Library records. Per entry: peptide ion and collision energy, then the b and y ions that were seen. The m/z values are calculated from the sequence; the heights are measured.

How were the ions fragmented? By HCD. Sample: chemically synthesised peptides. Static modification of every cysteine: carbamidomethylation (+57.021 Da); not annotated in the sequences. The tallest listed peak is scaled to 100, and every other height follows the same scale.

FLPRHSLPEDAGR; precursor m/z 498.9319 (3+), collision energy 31
175.119	4	y(1)
261.160	9	b(2)
303.178	21	y(3)
322.654	44	y(6)^2
326.190	3	b(5)^2
369.706	13	b(6)^2
418.204	15	y(4)
426.248	4	b(7)^2
491.241	1	y(9)^2
514.314	2	b(4)
547.247	14	y(5)
569.292	2	y(10)^2
617.818	100	y(11)^2
644.300	60	y(6)
651.373	4	b(5)
674.360	4	y(12)^2
738.405	9	b(6)
757.384	2	y(7)
844.416	2	y(8)
851.489	12	b(7)
981.475	3	y(9)

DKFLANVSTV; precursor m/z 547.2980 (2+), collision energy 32
118.086	47	y(1)
219.134	100	y(2)
244.129	28	b(2)
306.166	18	y(3)
345.184	9	b(6)^2
391.198	28	b(3)
394.719	5	b(7)^2
405.234	3	y(4)
438.235	3	b(8)^2
504.282	40	b(4)
519.277	2	y(5)
575.319	32	b(5)
590.314	2	y(6)
689.362	51	b(6)
788.430	38	b(7)
875.462	14	b(8)
976.510	10	b(9)

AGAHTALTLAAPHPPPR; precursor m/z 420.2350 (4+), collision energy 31
175.119	3	y(1)
233.642	11	y(4)^2
272.172	3	y(2)
302.172	12	y(5)^2
337.162	3	b(4)
350.698	24	y(6)^2
362.193	2	b(8)^2
369.224	11	y(3)
386.217	6	y(7)^2
421.735	24	y(8)^2
438.210	7	b(5)
466.277	100	y(4)
478.277	13	y(9)^2
509.247	14	b(6)
528.801	6	y(10)^2
603.336	9	y(5)
622.331	11	b(7)
700.389	18	y(6)
723.378	6	b(8)
771.426	4	y(7)
842.463	7	y(8)

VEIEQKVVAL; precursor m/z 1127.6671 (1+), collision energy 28
229.118	5	b(2)
342.202	5	b(3)
471.245	10	b(4)
529.371	9	y(5)
599.304	22	b(5)
657.429	6	y(6)
727.398	29	b(6)
826.467	100	b(7)
925.535	77	b(8)
996.572	45	b(9)

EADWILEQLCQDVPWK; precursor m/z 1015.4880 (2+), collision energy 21
147.113	3	y(1)
316.114	2	b(3)
333.192	2	y(2)
430.245	100	y(3)
502.193	8	b(4)
529.313	7	y(4)
587.290	4	y(9)^2
615.277	14	b(5)
644.340	4	y(5)
728.361	8	b(6)
772.399	4	y(6)
857.404	6	b(7)
857.935	2	y(13)^2
932.429	12	y(7)
985.463	5	b(8)
1045.514	7	y(8)
1098.547	7	b(9)
1173.572	8	y(9)
1258.577	2	b(10)
1302.615	9	y(10)
1386.636	1	b(11)
1415.699	12	y(11)
1501.663	4	b(12)
1528.783	3	y(12)
1600.731	14	b(13)

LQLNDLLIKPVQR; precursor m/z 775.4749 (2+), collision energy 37
175.119	27	y(1)
242.150	95	b(2)
303.178	7	y(2)
355.234	9	b(3)
402.246	4	y(3)
427.285	2	y(7)^2
469.277	2	b(4)
483.827	4	y(8)^2
499.299	100	y(4)
541.340	8	y(9)^2
584.304	7	b(5)
598.362	3	y(10)^2
627.394	72	y(5)
654.904	7	y(11)^2
697.388	4	b(6)
740.478	77	y(6)
810.472	2	b(7)
853.562	67	y(7)
966.646	47	y(8)
1081.673	29	y(9)
1195.716	47	y(10)
1308.800	48	y(11)

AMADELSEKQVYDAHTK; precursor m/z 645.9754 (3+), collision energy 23
203.085	17	b(2)
274.122	4	b(3)
456.257	4	y(4)
552.255	6	b(10)^2
631.276	4	b(6)
653.325	8	y(11)^2
709.867	8	y(12)^2
734.347	10	y(6)
774.389	6	y(13)^2
831.902	19	y(14)^2
833.415	4	y(7)
867.421	100	y(15)^2
932.941	6	y(16)^2

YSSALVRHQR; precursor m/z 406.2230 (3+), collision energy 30
175.119	8	y(1)
251.103	3	b(2)
303.178	2	y(2)
348.207	3	y(5)^2
404.749	5	y(6)^2
440.267	9	y(7)^2
483.783	58	y(8)^2
527.299	100	y(9)^2

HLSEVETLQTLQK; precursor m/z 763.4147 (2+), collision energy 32
147.113	12	y(1)
251.150	100	b(2)
275.171	12	y(2)
338.182	7	b(3)
388.255	8	y(3)
398.695	2	b(7)^2
455.237	3	b(8)^2
467.225	9	b(4)
489.303	18	y(4)
519.267	1	b(9)^2
566.293	9	b(5)
569.791	5	b(10)^2
617.362	11	y(5)
695.336	9	b(6)
730.446	7	y(6)
796.384	11	b(7)
831.493	8	y(7)
909.468	13	b(8)
960.536	11	y(8)
1037.526	7	b(9)
1059.604	6	y(9)
1138.574	6	b(10)
1188.647	5	y(10)
1251.658	4	b(11)
1275.679	48	y(11)
1379.717	1	b(12)
1388.763	10	y(12)

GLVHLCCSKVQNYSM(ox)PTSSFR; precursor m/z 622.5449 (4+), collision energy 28
171.113	8	b(2)
175.119	5	y(1)
322.187	2	y(2)
347.680	20	y(6)^2
407.240	6	b(4)
409.219	5	y(3)
421.197	5	y(7)^2
466.232	3	b(12)^3
496.251	22	y(4)
520.324	2	b(5)
528.260	3	b(9)^2
549.597	3	b(14)^3
549.931	2	y(14)^3
577.794	5	b(10)^2
597.299	12	y(5)
598.609	7	b(15)^3
641.823	11	b(11)^2
680.355	4	b(6)
694.352	100	y(6)
698.845	29	b(12)^2
780.377	12	b(13)^2
780.877	5	y(13)^2
823.893	9	b(14)^2
824.393	7	y(14)^2
841.387	10	y(7)
897.410	7	b(15)^2
927.418	5	b(8)
928.419	6	y(8)
1154.581	2	b(10)